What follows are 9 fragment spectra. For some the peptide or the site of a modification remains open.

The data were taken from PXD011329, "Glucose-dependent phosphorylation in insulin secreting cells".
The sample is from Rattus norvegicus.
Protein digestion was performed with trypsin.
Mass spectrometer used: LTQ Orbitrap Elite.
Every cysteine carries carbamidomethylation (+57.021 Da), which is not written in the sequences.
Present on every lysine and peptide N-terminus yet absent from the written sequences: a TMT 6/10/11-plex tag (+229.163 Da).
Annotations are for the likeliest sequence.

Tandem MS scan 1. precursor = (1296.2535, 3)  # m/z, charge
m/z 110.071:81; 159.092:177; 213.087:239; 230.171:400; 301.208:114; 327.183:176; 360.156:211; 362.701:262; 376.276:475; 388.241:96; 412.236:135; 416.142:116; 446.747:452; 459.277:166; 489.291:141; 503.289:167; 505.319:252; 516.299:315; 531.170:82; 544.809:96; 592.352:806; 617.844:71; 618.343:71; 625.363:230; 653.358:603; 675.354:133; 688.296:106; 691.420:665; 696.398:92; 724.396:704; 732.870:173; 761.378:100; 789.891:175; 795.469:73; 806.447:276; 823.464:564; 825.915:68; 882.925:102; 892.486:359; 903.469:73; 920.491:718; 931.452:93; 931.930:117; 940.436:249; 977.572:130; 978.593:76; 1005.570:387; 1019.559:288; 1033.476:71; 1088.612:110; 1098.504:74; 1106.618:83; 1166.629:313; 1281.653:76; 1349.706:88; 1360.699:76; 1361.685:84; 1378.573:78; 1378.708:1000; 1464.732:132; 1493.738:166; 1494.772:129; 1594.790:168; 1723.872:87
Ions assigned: [(110.071, "immonium H"), (159.092, "immonium W"), (213.087, "int DP"), (230.171, "intact tag"), (301.208, "b(1)"), (327.183, "b(5)++"), (360.156, "int PDF"), (362.701, "b(6)++"), (376.276, "y(1)"), (388.241, "b(2)"), (412.236, "b(7)++"), (416.142, "int QDDG"), (446.747, "b(8)-H3PO4++"), (459.277, "b(3)"), (503.289, "b(9)-H3PO4++"), (505.319, "y(2)"), (516.299, "b(4)"), (592.352, "y(3)"), (617.844, "b(11)-H3PO4++"), (618.343, "b(11)-H3PO4++ isotope"), (625.363, "a(5)"), (653.358, "b(5)"), (675.354, "b(12)-H3PO4++"), (688.296, "int PDFVND"), (691.420, "y(4)"), (696.398, "a(6)"), (724.396, "b(6)"), (732.870, "b(13)-H3PO4++"), (761.378, "b(14)-H3PO4++"), (789.891, "b(15)-H3PO4++"), (795.469, "a(7)"), (806.447, "y(5)"), (823.464, "b(7)"), (882.925, "b(17)-H3PO4++"), (892.486, "b(8)-H3PO4"), (903.469, "y(6)-NH3"), (920.491, "y(6)"), (940.436, "b(18)-H3PO4++"), (1005.570, "b(9)-H3PO4"), (1019.559, "y(7)"), (1033.476, "b(19)-H3PO4++"), (1106.618, "b(10)-H3PO4"), (1166.629, "y(8)"), (1281.653, "y(9)"), (1349.706, "b(12)-H3PO4"), (1360.699, "y(10)-H2O"), (1361.685, "y(10)-NH3"), (1378.708, "y(10)"), (1464.732, "b(13)-H3PO4"), (1493.738, "y(11)"), (1594.790, "y(12)")]
Suggested sequence: ASAGHAVS[+79.9663]ITQDDGGADDWETDPDFVNDVSEK (99%)
Modifications: phosphorylation on S8
Precursor error: +3.3 ppm
Protein's organism: Rattus norvegicus
Order taken from the database: S8-E20

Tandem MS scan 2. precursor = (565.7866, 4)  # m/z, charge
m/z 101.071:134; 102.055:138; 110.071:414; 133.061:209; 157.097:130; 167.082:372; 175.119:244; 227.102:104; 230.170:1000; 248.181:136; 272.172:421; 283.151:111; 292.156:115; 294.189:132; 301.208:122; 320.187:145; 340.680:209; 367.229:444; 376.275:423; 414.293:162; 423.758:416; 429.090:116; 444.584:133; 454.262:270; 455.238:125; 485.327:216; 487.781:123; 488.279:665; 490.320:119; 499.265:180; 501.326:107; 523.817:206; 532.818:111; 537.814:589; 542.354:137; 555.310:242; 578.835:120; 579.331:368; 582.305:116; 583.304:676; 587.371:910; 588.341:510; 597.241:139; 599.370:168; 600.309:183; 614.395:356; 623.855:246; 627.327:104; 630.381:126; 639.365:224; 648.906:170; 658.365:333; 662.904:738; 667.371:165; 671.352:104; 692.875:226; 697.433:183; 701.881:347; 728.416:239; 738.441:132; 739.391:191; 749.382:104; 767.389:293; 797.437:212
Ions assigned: [(102.055, "immonium E"), (175.119, "y(1)"), (230.170, "intact tag"), (272.172, "y(2)"), (423.758, "b(4)++"), (488.279, "b(5)++"), (499.265, "y(5)-H3PO4"), (537.814, "b(6)++"), (579.331, "b(7)-H2O++"), (588.341, "b(7)++"), (597.241, "y(5)"), (600.309, "y(6)-H3PO4"), (623.855, "b(8)++"), (658.365, "b(9)-H2O++"), (667.371, "b(9)++"), (671.352, "y(7)-H3PO4"), (701.881, "b(10)-H2O++")]
Suggested sequence: KGSDEVTASSAATGTS[+79.9663]PR (95%) or KGSDEVTASSAATGT[+79.9663]SPR (5%)
Modifications: phosphorylation on S16
Precursor error: +1.0 ppm
Protein's organism: Rattus norvegicus
Order taken from the database: K1-D4, S10-T13, G14-S16

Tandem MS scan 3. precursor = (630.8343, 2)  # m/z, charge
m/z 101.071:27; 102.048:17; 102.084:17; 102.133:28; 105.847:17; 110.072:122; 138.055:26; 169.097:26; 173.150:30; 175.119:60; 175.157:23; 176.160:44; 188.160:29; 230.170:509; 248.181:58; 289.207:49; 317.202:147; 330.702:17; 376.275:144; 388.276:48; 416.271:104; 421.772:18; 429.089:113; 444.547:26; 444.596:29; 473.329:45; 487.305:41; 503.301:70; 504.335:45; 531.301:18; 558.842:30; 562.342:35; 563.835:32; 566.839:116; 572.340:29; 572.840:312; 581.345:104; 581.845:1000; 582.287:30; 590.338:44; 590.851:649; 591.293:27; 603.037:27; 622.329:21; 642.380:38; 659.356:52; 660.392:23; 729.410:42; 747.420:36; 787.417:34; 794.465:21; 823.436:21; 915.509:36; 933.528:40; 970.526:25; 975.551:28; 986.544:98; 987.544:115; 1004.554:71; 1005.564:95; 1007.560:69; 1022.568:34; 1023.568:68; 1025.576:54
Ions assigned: [(101.071, "immonium Q"), (230.170, "intact tag"), (289.207, "a(1)"), (317.202, "b(1)"), (376.275, "y(1)"), (388.276, "a(2)"), (416.271, "b(2)"), (487.305, "y(2)-NH3"), (503.301, "b(3)"), (504.335, "y(2)"), (562.342, "a(4)"), (581.845, "precursor-H3PO4++"), (590.338, "b(4)"), (659.356, "b(5)-H3PO4"), (660.392, "y(4)-H3PO4"), (747.420, "y(5)-H3PO4"), (787.417, "b(6)-H3PO4")]
Suggested sequence: SVSSS[+79.9663]QK (90%) or SVSS[+79.9663]SQK (5%)
Modifications: phosphorylation on S5
Precursor error: +1.0 ppm
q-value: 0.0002
Protein's organism: Rattus norvegicus
Order taken from the database: none

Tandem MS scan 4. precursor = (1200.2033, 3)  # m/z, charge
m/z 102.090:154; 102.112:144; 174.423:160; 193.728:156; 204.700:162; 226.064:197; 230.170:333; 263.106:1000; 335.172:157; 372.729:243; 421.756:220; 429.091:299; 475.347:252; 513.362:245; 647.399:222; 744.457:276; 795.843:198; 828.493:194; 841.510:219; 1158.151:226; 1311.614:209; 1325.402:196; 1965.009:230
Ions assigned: [(230.170, "intact tag"), (372.729, "b(5)++"), (744.457, "b(5)")]
Suggested sequence: RSSLAFYSHCTM[+15.9949]RQIMFSEDS[+79.9663]AYSNVSV (10%) or RSSLAFYSHCTM[+15.9949]RQIMFSEDSAYS[+79.9663]NVSV (10%) or RSSLAFYSHCTM[+15.9949]RQIMFS[+79.9663]EDSAYSNVSV (10%) or RSSLAFYSHCTM[+15.9949]RQIMFSEDSAYSNVS[+79.9663]V (10%)

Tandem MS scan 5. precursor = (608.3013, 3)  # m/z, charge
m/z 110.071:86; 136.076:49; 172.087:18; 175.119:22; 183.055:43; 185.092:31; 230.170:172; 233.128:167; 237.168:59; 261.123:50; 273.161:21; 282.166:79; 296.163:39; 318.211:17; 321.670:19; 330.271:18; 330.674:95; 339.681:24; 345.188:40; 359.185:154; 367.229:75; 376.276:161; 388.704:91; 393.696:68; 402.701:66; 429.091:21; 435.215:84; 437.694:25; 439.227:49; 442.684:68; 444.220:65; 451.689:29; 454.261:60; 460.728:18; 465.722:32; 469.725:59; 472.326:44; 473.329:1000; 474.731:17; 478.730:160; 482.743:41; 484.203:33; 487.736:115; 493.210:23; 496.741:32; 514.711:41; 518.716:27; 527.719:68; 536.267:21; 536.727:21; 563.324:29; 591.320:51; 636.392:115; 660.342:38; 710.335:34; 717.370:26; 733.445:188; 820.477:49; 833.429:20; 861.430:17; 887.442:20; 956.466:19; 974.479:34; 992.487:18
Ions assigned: [(110.071, "immonium H"), (136.076, "immonium Y"), (185.092, "int SP"), (230.170, "intact tag"), (233.128, "int PY-CO"), (237.168, "y(2)++"), (261.123, "int PY"), (296.163, "b(3)++"), (330.674, "b(4)-H3PO4++"), (359.185, "b(5)-H3PO4++"), (367.229, "b(1)"), (376.276, "y(1)"), (402.701, "b(6)-H3PO4++"), (442.684, "b(6)-H2O++"), (451.689, "b(6)++"), (454.261, "b(2)"), (473.329, "y(2)"), (493.210, "b(7)-H2O++"), (496.741, "b(8)-H3PO4++"), (536.727, "b(8)-H2O++"), (563.324, "a(3)"), (591.320, "b(3)"), (636.392, "y(3)"), (660.342, "b(4)-H3PO4"), (717.370, "b(5)-H3PO4"), (733.445, "y(4)"), (820.477, "y(5)")]
Suggested sequence: HSHS[+79.9663]GSTSPYPK (95%)
Modifications: phosphorylation on S4
Precursor error: +0.2 ppm
Protein's organism: Rattus norvegicus
Order taken from the database: S4-S6

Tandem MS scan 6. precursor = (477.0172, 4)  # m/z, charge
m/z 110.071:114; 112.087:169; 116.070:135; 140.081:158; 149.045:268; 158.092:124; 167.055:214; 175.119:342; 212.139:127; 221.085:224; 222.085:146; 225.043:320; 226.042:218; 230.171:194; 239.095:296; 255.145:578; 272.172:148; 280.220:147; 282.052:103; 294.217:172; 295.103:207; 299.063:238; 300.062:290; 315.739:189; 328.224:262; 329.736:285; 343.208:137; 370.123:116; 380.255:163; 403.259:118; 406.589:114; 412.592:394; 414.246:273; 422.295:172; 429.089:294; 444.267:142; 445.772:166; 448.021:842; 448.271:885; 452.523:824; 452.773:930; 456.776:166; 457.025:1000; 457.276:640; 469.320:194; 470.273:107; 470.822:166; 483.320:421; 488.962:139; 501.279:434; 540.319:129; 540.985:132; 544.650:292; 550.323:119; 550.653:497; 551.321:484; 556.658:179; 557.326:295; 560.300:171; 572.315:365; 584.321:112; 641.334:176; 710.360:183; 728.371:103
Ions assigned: [(112.087, "immonium R-NH3"), (158.092, "y(1)-NH3"), (175.119, "y(1)"), (230.171, "intact tag"), (255.145, "y(2)-NH3"), (272.172, "y(2)"), (294.217, "b(1)++"), (328.224, "b(5)+++"), (329.736, "b(2)++"), (343.208, "y(3)"), (414.246, "y(4)"), (452.523, "precursor-H3PO4++++"), (452.773, "precursor-H3PO4++++ isotope"), (483.320, "b(5)-NH3++"), (501.279, "y(5)"), (572.315, "y(6)"), (641.334, "y(7)-H3PO4"), (728.371, "y(8)-H3PO4")]
Suggested sequence: KAPARPSS[+79.9663]ASAAPR (85%) or KAPARPS[+79.9663]SASAAPR (10%)
Modifications: phosphorylation on S8
Precursor error: -0.1 ppm
Protein's organism: Rattus norvegicus
Order taken from the database: P3-R5, P6-S8

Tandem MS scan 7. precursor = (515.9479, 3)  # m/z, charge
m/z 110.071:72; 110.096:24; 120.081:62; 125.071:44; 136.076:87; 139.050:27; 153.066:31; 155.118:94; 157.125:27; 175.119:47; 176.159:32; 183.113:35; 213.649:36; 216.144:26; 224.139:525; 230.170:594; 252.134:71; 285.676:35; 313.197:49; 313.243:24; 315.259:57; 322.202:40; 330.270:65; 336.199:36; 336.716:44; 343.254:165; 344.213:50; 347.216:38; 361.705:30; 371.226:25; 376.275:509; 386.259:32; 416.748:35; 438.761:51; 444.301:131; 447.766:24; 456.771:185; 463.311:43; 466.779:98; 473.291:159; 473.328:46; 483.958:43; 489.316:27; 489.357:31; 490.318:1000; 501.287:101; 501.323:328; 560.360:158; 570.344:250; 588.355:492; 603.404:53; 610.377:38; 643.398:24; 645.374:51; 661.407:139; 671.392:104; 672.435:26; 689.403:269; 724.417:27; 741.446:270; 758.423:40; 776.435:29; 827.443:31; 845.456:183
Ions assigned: [(230.170, "intact tag"), (315.259, "a(1)"), (336.716, "y(4)-H3PO4++"), (343.254, "b(1)"), (376.275, "y(1)"), (444.301, "b(2)"), (473.291, "y(2)-NH3"), (473.328, "a(3)"), (490.318, "y(2)"), (501.323, "b(3)"), (560.360, "a(4)"), (570.344, "b(4)-H2O"), (588.355, "b(4)"), (603.404, "y(3)"), (661.407, "a(5)"), (671.392, "b(5)-H2O"), (689.403, "b(5)"), (758.423, "b(6)-H2O"), (776.435, "b(6)"), (845.456, "b(7)-H3PO4")]
Suggested sequence: LTGSTSS[+79.9663]LNK (95%)
Modifications: phosphorylation on S7
Precursor error: +0.1 ppm
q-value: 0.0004
Order taken from the database: none

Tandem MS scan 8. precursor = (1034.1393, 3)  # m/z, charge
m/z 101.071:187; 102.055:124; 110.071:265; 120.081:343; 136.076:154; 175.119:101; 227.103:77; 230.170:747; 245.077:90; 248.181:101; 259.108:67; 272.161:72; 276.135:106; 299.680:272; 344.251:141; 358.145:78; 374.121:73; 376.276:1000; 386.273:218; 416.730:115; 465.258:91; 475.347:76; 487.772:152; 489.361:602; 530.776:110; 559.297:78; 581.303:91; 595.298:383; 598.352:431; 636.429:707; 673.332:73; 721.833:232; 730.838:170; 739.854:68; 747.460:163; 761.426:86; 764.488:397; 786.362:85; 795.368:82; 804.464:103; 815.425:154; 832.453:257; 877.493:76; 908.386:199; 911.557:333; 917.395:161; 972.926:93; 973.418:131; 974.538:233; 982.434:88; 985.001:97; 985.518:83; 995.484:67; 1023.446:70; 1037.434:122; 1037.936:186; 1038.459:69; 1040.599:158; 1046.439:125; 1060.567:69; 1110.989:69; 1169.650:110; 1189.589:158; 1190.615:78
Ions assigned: [(101.071, "immonium Q"), (102.055, "immonium E"), (120.081, "immonium F"), (136.076, "immonium Y"), (230.170, "intact tag"), (245.077, "int DE"), (276.135, "int FQ"), (299.680, "b(3)++"), (358.145, "int PME"), (374.121, "int DEE"), (376.276, "y(1)"), (386.273, "b(1)"), (416.730, "b(5)++"), (465.258, "b(6)++"), (489.361, "y(2)"), (530.776, "b(7)++"), (595.298, "b(8)++"), (598.352, "b(3)"), (636.429, "y(3)"), (730.838, "b(11)-H3PO4++"), (747.460, "y(4)-NH3"), (764.488, "y(4)"), (804.464, "a(5)"), (815.425, "b(5)-NH3"), (832.453, "b(5)"), (911.557, "y(5)"), (917.395, "b(14)-H3PO4++"), (1040.599, "y(6)"), (1046.439, "b(16)-H3PO4++"), (1169.650, "y(7)"), (1189.589, "b(8)")]
Suggested sequence: RPDYAPMESS[+79.9663]DEEDEEFQFIK (70%) or RPDYAPMES[+79.9663]SDEEDEEFQFIK (30%)

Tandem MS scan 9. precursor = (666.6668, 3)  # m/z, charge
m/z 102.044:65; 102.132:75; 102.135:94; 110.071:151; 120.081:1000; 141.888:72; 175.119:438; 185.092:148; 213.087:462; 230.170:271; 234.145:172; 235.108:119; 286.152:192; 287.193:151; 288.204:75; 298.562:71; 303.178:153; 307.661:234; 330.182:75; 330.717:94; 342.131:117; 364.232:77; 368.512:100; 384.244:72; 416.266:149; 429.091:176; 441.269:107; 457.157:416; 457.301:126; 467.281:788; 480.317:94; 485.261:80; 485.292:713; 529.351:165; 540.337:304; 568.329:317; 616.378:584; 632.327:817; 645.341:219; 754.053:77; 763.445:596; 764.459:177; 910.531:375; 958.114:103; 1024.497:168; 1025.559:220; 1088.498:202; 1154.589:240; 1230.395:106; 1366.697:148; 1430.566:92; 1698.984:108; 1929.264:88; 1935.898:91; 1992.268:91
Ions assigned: [(120.081, "immonium F"), (175.119, "y(1)"), (185.092, "int PD-CO"), (213.087, "int PD"), (230.170, "intact tag"), (235.108, "int FS"), (286.152, "y(2)-NH3"), (287.193, "b(1)"), (303.178, "y(2)"), (342.131, "int PDE"), (384.244, "b(2)"), (416.266, "y(3)"), (457.157, "int PDED"), (457.301, "a(3)"), (467.281, "b(3)-H2O"), (485.292, "b(3)"), (529.351, "y(4)"), (568.329, "b(4)-CH4SO"), (616.378, "y(5)"), (632.327, "b(4)"), (763.445, "y(6)"), (910.531, "y(7)"), (1025.559, "y(8)"), (1088.498, "b(8)"), (1154.589, "y(9)")]
Suggested sequence: GPTM[+15.9949]PDEDFFSLIQR (99%)
Modifications: oxidation on M4
Precursor error: +0.9 ppm
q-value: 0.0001
Protein's organism: Rattus norvegicus
Order taken from the database: P5-D6